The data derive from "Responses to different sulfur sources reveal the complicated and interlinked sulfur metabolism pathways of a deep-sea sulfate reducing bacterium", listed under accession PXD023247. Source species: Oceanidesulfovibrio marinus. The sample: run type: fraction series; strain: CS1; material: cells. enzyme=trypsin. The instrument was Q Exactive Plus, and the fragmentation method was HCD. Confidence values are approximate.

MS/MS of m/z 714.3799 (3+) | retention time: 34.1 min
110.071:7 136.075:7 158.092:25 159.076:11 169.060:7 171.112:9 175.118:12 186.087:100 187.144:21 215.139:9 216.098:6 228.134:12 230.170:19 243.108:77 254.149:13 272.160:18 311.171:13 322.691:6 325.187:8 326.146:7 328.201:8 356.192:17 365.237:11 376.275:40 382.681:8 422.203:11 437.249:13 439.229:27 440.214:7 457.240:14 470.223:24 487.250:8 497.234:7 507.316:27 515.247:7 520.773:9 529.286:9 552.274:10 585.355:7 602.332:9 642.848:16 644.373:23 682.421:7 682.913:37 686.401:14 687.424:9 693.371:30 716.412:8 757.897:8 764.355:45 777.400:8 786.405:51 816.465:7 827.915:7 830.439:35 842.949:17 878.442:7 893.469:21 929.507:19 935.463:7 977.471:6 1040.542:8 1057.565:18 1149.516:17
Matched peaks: 376.275 y1 +K[TMT6plex], 507.316 y2 +M, 644.373 y3 +H, 322.691 y3++, 830.439 y5 +DA, 929.507 y6 +V, 1057.565 y7 +Q, 529.286 y7++, 642.848 y10++ +GGI, 693.371 y11++ +T, 757.897 y12++ +E, 786.405 y13++ +G, 842.949 y14++ +I, 893.469 y15++ +T, 186.087 b2 +NA, 243.108 b3 +G, 356.192 b4 +L, 457.240 b5 +T, 1040.542 y7-NH3, 520.773 y7-NH3++, 777.400 y13-H2O++, 169.060 b2-NH3, 439.229 b5-H2O, 440.214 b5-NH3, 158.092 a2, 159.076 int(TG), 171.112 int(GL), 187.144 int(LT-CO), 215.139 int(LT), 216.098 int(TGG), 228.134 int(QV), 254.149 int(GLT-H2O), 272.160 int(GLT), 110.071 H immonium, 230.170 whole tag
Proposed sequence: NAGLTIGETGGIQVDAHMK[TMT6plex] (confidence 99%)
Molecular formula: C88[13C]4H154N25[15N]O30S | Matched intensity: 69% | Measured neutral mass: 2140.118 Da | Residues whose order the peaks leave open: N1-A2, G10-I12, D15-A16